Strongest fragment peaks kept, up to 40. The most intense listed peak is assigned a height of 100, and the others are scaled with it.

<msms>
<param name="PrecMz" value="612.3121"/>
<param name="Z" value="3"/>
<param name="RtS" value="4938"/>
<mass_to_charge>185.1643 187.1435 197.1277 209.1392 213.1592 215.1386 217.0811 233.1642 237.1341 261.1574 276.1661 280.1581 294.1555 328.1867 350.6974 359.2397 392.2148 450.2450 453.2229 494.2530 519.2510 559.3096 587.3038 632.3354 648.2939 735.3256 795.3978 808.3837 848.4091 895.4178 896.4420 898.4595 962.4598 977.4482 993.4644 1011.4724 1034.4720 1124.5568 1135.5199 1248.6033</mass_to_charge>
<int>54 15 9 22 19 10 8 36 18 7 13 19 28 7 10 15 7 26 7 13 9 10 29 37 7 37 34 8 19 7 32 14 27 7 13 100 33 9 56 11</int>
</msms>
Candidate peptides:
1. HVVNHLTGEISENETR - 90%
Mass error: +9.5 ppm; Matched intensity: 47%; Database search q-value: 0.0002; Protein match: Es1 family protein (CT1680, Q8KBV2); Protein positions: 47-62; Residues the ladder does not order: H1-V2, V3-N4, N13-E14, T15-R16
Annotated peaks: int LT-CO = 187.1435; int LT-H2O = 197.1277; a(2) = 209.1392; int LT = 215.1386; int SE = 217.0811; b(2) = 237.1341; y(2) = 276.1661; b(5)^2 = 294.1555; b(6)^2 = 350.6974; b(7)-H2O^2 = 392.2148; b(4) = 450.2450; b(9)^2 = 494.2530; y(4) = 519.2510; a(5) = 559.3096; b(5) = 587.3038; y(5) = 648.2939; y(6) = 735.3256; y(7) = 848.4091; y(8) = 977.4482; y(9) = 1034.4720; y(10) = 1135.5199; y(11) = 1248.6033

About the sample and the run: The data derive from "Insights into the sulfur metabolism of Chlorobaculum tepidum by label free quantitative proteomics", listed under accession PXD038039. Sample: Chlorobaculum tepidum TLS. Conditions of this sample: material: whole cell lysate; time: 40 hours post incubation. Protease: trypsin. Precursor fragmentation: HCD.